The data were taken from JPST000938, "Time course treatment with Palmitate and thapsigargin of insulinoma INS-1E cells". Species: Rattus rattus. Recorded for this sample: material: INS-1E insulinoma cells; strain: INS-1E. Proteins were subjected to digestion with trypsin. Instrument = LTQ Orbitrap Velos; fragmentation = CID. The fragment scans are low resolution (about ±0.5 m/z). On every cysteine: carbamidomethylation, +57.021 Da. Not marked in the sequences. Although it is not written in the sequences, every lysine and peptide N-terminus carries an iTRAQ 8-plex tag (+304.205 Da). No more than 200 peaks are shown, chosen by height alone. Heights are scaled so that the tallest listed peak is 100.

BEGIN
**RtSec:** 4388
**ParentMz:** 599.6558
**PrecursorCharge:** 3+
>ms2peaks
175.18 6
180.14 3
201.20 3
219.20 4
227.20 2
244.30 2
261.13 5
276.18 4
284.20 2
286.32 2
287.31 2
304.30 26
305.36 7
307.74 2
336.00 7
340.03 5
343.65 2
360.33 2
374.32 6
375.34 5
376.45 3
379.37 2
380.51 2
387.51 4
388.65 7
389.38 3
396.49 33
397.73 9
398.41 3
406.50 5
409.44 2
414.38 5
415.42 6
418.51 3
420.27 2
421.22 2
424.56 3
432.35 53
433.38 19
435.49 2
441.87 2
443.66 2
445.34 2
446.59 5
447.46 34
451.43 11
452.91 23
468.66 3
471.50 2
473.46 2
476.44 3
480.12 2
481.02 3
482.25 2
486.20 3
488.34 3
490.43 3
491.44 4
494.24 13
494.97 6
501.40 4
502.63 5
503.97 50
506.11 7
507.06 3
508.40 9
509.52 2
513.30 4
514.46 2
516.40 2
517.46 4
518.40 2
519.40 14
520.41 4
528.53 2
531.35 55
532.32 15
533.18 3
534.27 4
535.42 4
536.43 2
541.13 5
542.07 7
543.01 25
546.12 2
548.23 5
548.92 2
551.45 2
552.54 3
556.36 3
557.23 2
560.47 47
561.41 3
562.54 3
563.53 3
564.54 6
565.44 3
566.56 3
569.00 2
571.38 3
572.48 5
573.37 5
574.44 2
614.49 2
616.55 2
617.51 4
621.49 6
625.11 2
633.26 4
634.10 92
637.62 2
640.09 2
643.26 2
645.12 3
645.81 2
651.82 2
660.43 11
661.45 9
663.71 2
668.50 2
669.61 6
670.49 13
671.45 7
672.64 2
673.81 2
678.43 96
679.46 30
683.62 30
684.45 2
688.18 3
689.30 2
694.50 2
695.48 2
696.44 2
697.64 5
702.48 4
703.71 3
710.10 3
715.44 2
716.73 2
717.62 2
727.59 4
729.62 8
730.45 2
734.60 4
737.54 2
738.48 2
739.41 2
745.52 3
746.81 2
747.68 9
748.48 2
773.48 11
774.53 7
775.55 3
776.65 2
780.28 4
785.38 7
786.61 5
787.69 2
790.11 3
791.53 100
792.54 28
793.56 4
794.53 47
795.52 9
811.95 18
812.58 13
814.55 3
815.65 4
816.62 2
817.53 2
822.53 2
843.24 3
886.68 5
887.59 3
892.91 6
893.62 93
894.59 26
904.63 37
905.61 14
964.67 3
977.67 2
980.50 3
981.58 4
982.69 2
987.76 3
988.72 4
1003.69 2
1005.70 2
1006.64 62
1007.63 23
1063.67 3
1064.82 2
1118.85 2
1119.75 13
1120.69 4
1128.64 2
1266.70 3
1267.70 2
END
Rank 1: TLCDVILM[Oxidation]VQER (confident)
Precursor error: -1.3 ppm; Share of listed intensity explained: 61%; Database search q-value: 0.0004
Identified fragments: 175.18 = y(1); 304.30 = y(2); 432.35 = y(3); 531.35 = y(4); 678.43 = y(5); 791.53 = y(6); 396.49 = y(6)(2+); 904.63 = y(7); 452.91 = y(7)(2+); 1003.69 = y(8); 519.40 = b(2); 794.53 = b(4); 893.62 = b(5); 447.46 = b(5)(2+); 1006.64 = b(6); 503.97 = b(6)(2+); 1119.75 = b(7); 1266.70 = b(8); 634.10 = b(8)(2+); 683.62 = b(9)(2+); 747.68 = b(10)(2+); 811.95 = b(11)(2+); 660.43 = y(5)-H2O; 773.48 = y(6)-H2O; 491.44 = a(2); 433.38 = y(3)+i; 520.41 = b(2)+i; 532.32 = y(4)+i; 792.54 = y(6)+i; 795.52 = b(4)+i; 894.59 = b(5)+i; 905.61 = y(7)+i; 1007.63 = b(6)+i; 1120.69 = b(7)+i; 1267.70 = b(8)+i